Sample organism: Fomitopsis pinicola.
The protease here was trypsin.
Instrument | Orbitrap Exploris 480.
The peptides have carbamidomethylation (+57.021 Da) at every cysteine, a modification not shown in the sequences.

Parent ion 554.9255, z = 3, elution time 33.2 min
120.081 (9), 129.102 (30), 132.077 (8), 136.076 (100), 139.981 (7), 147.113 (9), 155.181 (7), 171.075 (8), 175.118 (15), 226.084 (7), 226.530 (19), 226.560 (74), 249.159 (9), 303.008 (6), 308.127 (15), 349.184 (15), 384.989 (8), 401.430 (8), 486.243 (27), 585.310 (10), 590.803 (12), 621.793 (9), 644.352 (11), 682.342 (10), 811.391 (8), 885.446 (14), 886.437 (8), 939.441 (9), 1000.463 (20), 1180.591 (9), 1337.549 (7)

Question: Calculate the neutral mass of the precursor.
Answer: It is 1661.755 Da, since (m/z − 1.00728) × 3 gives that value.

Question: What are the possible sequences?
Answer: SGYINQDGGWVHSSR
Est. probability: 0.99

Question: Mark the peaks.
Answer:
y1: 175.118
y3: 349.184
y4: 486.243
y5: 585.310
y8: 885.446
y9: 1000.463
y11++: 621.793
b3: 308.127
y7-NH3: 811.391
imm(Y): 136.076